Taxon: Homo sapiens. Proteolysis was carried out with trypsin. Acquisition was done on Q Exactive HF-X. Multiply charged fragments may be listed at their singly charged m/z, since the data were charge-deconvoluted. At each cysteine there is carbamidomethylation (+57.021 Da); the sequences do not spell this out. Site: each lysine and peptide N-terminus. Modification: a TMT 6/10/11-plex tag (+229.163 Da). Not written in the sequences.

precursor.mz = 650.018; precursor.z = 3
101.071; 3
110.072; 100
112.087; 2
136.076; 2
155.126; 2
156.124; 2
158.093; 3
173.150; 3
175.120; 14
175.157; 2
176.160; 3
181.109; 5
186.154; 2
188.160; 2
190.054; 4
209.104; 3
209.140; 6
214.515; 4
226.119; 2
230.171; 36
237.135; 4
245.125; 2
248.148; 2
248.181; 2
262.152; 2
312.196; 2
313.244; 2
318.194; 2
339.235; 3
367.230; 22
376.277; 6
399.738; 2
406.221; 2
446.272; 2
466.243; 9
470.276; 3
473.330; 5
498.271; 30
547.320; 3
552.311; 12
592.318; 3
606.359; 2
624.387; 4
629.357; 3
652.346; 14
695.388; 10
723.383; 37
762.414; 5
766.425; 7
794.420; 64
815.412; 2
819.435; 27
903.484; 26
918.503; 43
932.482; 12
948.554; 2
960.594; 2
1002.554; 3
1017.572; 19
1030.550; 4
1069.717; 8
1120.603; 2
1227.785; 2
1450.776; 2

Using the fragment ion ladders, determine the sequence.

Charge 3+ and m/z 650.018 put the neutral mass of the precursor at 1947.032 Da.

y-ion series, C-terminus onward, starting at 19.018 (water plus a proton):
y1 175.120: +156.102 = R
y2 262.152: +87.032 = S
y4 446.272: +184.120 = a gap that could be A + L/I
y5 547.320: +101.048 = T
y7 762.414: +215.094 = a gap that could be N + T, or Q + S
y8 819.435: +57.021 = G
y9 918.503: +99.068 = V
y10 1017.572: +99.069 = V
y ion 1450.776: +433.204 = residues not identified by this step
From the end of the y ladder to the whole peptide (MH+): 497.26 = a gap that could be H + M, after taking off the terminal +229.16

We read the b series from the N-terminus, starting from a proton (1.007):
b1 367.230: +366.223 = H with the terminal +229.16
b2 498.271: +131.041 = M
b4 652.346: +154.075 = a gap that could be G + P
b5 723.383: +71.037 = A
b6 794.420: +71.037 = A
b8 1030.550: +236.130 = a gap that could be H + V

Joining the ladders at b 794.420 and y 1017.572: 137.05 = H

Together the steps give HM(154.075 Da)AAHVVG(215.094 Da)T(184.120 Da)SR, with each open stretch written as its mass.

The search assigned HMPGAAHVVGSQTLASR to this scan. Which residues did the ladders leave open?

- PG: calculated 154.074, observed 154.075
- SQ: calculated 215.091, observed 215.094
- LA: calculated 184.121, observed 184.120
Whole peptide: calculated 1947.031 Da, measured 1947.032.

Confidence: confident
Assigned peaks: 101.071 (immonium Q); 110.072 (immonium H); 112.087 (immonium R-NH3); 158.093 (y1-NH3); 175.120 (y1); 181.109 (internal-AH-CO); 209.104 (internal-AH); 209.140 (internal-HV-CO); 226.119 (internal-PGA); 230.171 (intact tag); 237.135 (internal-HV); 245.125 (y2-NH3); 262.152 (y2); 339.235 (a1); 367.230 (b1); 446.272 (y4); 466.243 (b7^2+); 470.276 (a2); 498.271 (b2); 547.320 (y5); 652.346 (b4); 695.388 (a5); 723.383 (b5); 762.414 (y7); 766.425 (a6); 794.420 (b6); 819.435 (y8); 918.503 (y9); 1002.554 (a8); 1017.572 (y10); 1030.550 (b8); 1450.776 (y15)